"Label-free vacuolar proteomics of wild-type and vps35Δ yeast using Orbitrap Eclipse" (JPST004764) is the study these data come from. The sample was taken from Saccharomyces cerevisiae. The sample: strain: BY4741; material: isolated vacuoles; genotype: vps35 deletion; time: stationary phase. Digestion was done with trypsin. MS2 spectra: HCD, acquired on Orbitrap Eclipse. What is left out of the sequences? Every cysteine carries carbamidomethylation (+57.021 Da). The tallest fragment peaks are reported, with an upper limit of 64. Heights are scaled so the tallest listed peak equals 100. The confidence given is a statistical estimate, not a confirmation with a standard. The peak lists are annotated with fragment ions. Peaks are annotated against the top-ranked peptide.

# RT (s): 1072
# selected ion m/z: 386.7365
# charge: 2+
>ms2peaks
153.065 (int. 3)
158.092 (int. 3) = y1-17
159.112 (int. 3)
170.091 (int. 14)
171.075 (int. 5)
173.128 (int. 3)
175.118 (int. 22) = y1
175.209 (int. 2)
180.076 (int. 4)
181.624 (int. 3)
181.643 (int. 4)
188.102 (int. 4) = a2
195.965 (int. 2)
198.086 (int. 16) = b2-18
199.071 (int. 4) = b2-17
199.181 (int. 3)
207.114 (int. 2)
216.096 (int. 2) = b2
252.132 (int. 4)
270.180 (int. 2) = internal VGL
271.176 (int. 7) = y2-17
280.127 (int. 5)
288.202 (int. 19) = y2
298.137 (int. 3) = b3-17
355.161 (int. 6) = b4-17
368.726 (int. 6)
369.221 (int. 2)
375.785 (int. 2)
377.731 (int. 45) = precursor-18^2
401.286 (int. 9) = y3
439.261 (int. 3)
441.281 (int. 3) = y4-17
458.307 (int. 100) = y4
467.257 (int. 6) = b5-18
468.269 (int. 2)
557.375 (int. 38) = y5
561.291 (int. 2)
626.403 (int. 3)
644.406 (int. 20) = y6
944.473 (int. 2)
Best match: QSVGLIR
Probability: 99%
Mods: none; Molecular formula: C33H61N11O10; Monoisotopic mass: 771.4603 Da; Mass error: -2.4 ppm; Share of listed intensity explained: 79%